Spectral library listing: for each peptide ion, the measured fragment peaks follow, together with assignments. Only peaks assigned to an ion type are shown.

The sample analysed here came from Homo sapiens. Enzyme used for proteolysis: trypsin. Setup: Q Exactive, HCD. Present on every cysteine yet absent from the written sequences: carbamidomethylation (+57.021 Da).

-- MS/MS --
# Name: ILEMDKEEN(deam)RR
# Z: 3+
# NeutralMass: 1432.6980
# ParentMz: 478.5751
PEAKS
166.114	49 <y2 2+>
175.120	866 <y1>
199.181	560 <a2>
215.140	150 <int(LE-CO)>
227.176	167 <b2>
240.136	81 <int(KE-H2O)>
243.135	76 <int(LE)>
244.130	75 <int(DK)>
258.146	161 <int(KE)>
313.212	57 <y2-H2O>
314.196	49 <y2-NH3>
331.221	322 <y2>
407.716	50 <y6-H2O 2+>
416.720	829 <y6 2+>
440.883	59 <y10 3+>
474.235	70 <y7 2+>
539.749	359 <y8 2+>
595.269	195 <y9-H2O 2+>
595.768	210 <y9-NH3 2+>
604.278	1000 <y9 2+>
652.302	169 <y10-NH3 2+>
660.817	913 <y10 2+>
Confidence in the match: 99%